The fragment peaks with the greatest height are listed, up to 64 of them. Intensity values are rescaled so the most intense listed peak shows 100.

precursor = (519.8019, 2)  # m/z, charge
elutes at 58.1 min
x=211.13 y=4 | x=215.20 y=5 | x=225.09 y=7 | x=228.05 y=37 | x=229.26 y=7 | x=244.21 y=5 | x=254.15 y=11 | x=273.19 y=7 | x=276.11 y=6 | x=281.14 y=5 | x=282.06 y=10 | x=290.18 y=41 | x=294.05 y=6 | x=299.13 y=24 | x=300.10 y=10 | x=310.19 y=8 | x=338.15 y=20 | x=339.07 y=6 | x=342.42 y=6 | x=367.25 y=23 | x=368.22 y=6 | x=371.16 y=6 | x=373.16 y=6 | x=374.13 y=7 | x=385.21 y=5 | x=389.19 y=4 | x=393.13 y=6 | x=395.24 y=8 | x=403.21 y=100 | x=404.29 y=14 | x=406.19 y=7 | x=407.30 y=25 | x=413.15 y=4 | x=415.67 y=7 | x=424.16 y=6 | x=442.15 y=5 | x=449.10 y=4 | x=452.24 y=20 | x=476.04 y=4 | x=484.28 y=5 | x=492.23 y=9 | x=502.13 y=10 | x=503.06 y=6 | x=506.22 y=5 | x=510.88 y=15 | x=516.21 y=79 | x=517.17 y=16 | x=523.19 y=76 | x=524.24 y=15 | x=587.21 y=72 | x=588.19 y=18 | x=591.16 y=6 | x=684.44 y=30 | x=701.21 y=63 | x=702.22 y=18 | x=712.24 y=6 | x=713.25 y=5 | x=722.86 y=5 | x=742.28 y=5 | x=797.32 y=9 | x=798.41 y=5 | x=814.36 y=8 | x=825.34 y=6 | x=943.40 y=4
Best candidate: [Gln->pyro-Glu]-QILNALIDR (99%)
Calculated monoisotopic mass: 1037.5869 Da | Error: +2.2 ppm | Bond coverage: 6 of 8 | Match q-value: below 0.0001 | From protein: Polyisoprenyl-teichoic acid--peptidoglycan teichoic acid transferase TagV (tagV, P96499) | Position in protein: 237-245 | Species: Bacillus subtilis | Measured neutral mass: 1037.589 Da | Order not fixed by the main ion series: Q1-I2, D8-R9
Ions assigned: b2 = 225.09, y2 = 290.18, a3 = 310.19, b3 = 338.15, y3-H2O = 385.21, y3 = 403.21, y3 M+1 = 404.29, b4 = 452.24, b5-NH3 = 506.22, parent-H2O^2 = 510.88, y4 = 516.21, y4 M+1 = 517.17, b5 = 523.19, b5 M+1 = 524.24, y5 = 587.21, y5 M+1 = 588.19, y6-NH3 = 684.44, y6 = 701.21, y6 M+1 = 702.22, y7-NH3 = 797.32, y7-NH3 M+1 = 798.41, y7 = 814.36

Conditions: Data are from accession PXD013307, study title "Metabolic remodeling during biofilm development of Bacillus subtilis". The sample under study is from Bacillus subtilis subsp. subtilis NCIB 3610 = ATCC 6051 = DSM 10. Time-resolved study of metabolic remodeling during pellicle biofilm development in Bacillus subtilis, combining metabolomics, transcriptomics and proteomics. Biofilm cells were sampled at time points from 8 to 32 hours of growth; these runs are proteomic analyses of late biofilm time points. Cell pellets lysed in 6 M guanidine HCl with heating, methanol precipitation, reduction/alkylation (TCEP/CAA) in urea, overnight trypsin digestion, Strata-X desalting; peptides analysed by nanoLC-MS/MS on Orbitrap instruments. Sample conditions: strain: NCIB 3610; material: pellicle biofilm cells; time: 28 h. The digesting enzyme was trypsin. Note that fragmentation was by HCD. Low-resolution MS/MS; allow 0.5 m/z on fragment masses.